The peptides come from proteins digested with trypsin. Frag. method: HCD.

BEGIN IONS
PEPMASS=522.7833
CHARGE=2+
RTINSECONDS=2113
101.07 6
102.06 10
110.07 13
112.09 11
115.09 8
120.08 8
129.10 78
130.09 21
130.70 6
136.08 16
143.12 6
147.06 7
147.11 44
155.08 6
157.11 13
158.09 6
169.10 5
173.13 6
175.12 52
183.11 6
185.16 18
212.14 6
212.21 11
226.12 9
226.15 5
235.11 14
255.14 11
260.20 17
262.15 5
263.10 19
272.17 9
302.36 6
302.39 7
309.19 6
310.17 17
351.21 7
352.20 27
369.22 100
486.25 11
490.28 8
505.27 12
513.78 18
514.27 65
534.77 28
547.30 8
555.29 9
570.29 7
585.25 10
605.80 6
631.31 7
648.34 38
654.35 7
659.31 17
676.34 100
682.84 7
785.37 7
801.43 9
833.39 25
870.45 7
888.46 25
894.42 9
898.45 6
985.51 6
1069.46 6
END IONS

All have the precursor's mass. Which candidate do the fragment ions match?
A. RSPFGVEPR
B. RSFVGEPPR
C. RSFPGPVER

Answer: B

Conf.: 99%
Marked peaks: 102.06 [Imm-E], 112.09 [Imm-R-NH3], 120.08 [Imm-F], 157.11 [y1-H2O], 158.09 [y1-NH3], 175.12 [y1], 235.11 [int SF], 255.14 [y2-NH3], 272.17 [y2], 351.21 [y3-H2O], 352.20 [y3-NH3], 369.22 [y3], 490.28 [b4], 513.78 [parent-H2O^2], 514.27 [parent-NH3^2], 547.30 [b5], 555.29 [y5], 648.34 [a6], 654.35 [y6], 659.31 [b6-NH3], 676.34 [b6], 801.43 [y7], 870.45 [b8], 888.46 [y8]